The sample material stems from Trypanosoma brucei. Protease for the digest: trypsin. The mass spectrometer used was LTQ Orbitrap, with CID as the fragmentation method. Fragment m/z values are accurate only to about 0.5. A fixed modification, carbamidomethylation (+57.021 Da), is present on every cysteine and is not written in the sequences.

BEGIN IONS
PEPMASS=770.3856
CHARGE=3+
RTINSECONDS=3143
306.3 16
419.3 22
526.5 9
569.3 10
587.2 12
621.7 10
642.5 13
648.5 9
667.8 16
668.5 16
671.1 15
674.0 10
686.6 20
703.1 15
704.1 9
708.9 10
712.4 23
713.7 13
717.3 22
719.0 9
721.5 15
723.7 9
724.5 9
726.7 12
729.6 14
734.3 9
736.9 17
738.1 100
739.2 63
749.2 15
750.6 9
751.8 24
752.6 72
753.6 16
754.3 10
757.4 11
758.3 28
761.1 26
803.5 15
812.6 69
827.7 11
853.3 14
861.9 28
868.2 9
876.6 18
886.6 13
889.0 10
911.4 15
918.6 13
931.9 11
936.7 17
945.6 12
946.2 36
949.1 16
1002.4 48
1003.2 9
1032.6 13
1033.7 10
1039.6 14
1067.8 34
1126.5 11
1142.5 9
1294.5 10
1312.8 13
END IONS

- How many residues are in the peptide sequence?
  20 residues in total.

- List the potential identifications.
  ESLASVVAEQQQYTQDIIMR
Estimated confidence: 99%

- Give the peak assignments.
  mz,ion
812.6,y13++
1002.4,b18++
946.2,b17++
1067.8,b19++
861.9,y14++
712.4,y11++
419.3,y3
686.6,b7
876.6,y7
306.3,y2
668.5,b7-H2O
911.4,y15++
1039.6,y8
886.6,b9
587.2,b6
757.4,b8
1142.5,b11
648.5,y10++

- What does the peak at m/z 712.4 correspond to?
  m/z 712.4 = y11++; the last 11 residues (QQQYTQDIIMR), charge 2+.

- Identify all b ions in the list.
  b6, b7, b8, b9, b11, b17, b18 and b19.